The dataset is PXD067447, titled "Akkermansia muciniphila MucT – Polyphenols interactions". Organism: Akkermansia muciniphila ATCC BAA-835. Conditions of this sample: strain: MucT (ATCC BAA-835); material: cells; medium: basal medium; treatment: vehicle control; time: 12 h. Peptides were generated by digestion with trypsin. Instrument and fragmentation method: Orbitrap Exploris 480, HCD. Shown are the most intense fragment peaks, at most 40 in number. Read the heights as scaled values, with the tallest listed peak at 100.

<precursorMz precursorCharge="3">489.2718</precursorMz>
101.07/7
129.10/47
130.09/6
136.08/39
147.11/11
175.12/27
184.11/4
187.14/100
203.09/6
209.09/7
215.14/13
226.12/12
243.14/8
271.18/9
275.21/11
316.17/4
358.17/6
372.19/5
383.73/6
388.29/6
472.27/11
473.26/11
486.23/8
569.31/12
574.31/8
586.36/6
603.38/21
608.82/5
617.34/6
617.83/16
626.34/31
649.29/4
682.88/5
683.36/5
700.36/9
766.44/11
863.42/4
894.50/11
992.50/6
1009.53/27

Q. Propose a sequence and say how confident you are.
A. TINKN(deam)GAYNTLKK
Confidence in the match: almost certain

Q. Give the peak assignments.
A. y1 147.11 | y2 275.21 | y3 388.29 | y5 603.38 | y6 766.44 | y6 2+ 383.73 | y8 894.50 | y9 1009.53 | y10 2+ 569.31 | y11 2+ 626.34 | y12 2+ 682.88 | b2 215.14 | b7 700.36 | b8 863.42 | y1-H2O 129.10 | y1-NH3 130.09 | y5-NH3 586.36 | y9-NH3 992.50 | y11-H2O 2+ 617.34 | y11-NH3 2+ 617.83 | a2 187.14 | internal-NK 243.14 | internal-NKN(deam) 358.17 | internal-KN(deam)GA 372.19 | Y immonium 136.08

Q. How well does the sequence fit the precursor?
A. From the calculated m/z, 489.2718, an error of 0.0 ppm follows.

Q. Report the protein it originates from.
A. Large ribosomal subunit protein bL28 (rpmB, B2URC9), residues 71 to 83.